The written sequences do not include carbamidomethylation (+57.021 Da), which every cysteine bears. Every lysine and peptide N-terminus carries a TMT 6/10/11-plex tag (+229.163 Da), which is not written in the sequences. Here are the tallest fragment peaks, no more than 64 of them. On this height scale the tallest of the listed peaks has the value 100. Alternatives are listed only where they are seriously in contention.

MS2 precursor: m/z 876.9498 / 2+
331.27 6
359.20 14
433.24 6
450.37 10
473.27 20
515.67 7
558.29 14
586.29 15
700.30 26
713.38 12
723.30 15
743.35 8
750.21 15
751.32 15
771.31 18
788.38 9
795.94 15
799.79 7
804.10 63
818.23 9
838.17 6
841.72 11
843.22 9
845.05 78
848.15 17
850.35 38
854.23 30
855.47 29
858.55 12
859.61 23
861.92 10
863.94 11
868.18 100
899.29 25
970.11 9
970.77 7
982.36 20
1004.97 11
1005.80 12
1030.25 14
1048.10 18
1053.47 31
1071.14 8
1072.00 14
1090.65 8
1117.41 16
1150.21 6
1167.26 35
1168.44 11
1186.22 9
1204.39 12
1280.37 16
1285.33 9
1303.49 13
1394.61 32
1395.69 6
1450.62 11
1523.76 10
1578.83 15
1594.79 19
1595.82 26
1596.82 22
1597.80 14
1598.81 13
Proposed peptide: ENLNAQMSSVFQR - firm
Modified residues: only the fixed ones; Calculated mass: 1751.8828 Da; Taxon: Homo sapiens
Annotated peaks: {"a1": 331.27, "b1": 359.20, "y3-NH3": 433.24, "y3": 450.37, "b2": 473.27, "a3": 558.29, "b3": 586.29, "b4": 700.30, "y6": 723.30, "a5": 743.35, "b5": 771.31, "y7": 854.23, "prec-H2O²⁺": 868.18, "b6": 899.29, "y8": 982.36, "b7": 1030.25, "y9": 1053.47, "b8": 1117.41, "y10": 1167.26, "y10 13C": 1168.44, "b9": 1204.39, "y11": 1280.37, "b10": 1303.49, "y12": 1394.61, "y12 13C": 1395.69, "b11": 1450.62, "b12": 1578.83}

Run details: The sample was taken from Homo sapiens. Conditions of this sample: run type: fraction series; material: hiPSC-derived pancreatic endocrine cells and adult pancreatic islets (mixed in TMT pool); extract: basic pH reversed-phase peptide fraction. The digest was prepared with trypsin. Tandem mass spectra were obtained on Orbitrap Fusion by means of CID fragmentation. Fragment m/z values are accurate only to about 0.5.